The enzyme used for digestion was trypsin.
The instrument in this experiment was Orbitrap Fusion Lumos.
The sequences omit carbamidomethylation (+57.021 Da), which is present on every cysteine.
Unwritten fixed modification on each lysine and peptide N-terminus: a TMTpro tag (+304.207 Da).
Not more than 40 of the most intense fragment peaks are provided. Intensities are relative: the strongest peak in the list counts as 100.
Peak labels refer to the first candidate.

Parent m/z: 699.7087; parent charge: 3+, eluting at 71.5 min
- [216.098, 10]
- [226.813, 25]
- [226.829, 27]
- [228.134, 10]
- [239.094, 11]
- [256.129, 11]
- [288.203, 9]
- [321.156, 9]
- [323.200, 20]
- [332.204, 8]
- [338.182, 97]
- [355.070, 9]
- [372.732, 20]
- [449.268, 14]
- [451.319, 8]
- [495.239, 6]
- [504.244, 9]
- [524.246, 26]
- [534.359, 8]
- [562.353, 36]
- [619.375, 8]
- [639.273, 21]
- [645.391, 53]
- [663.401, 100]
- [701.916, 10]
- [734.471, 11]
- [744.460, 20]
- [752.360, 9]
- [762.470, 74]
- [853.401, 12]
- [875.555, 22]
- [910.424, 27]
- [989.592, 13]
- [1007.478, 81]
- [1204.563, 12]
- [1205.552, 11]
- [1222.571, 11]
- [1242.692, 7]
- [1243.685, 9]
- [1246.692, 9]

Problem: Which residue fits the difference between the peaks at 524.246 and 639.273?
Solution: Gap of 115.027 observed, consistent with residue mass 115.027 for aspartate (D).

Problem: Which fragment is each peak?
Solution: 338.18 (y2 +YR), 524.25 (y4 +AD), 639.27 (y5 +D), 752.36 (y6 +I), 853.40 (y7 +T), 910.42 (y8 +G), 1007.48 (y9 +P), 504.24 (y9^2), 1222.57 (y11 +NT), 449.27 (b2 +SG), 562.35 (b3 +L), 663.40 (b4 +T), 762.47 (b5 +V), 875.56 (b6 +L), 989.59 (b7 +N), 321.16 (y2-NH3), 495.24 (y9-H2O^2), 1204.56 (y11-H2O), 1205.55 (y11-NH3), 645.39 (b4-H2O), 744.46 (b5-H2O), 534.36 (a3), 734.47 (a5), 216.10 (NT internal), 228.13 (LN internal), 256.13 (TPG internal)

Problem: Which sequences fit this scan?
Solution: SGLTVLNTPGTIDADYR
Confidence: 0.99

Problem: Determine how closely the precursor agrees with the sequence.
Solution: A theoretical m/z of 699.7098 puts the error at -1.5 ppm.

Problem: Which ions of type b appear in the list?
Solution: b2, b3, b4, b5, b6 and b7.

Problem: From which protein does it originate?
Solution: Deoxyuridine 5'-triphosphate nucleotidohydrolase (dut, P61906), residues 75 to 91.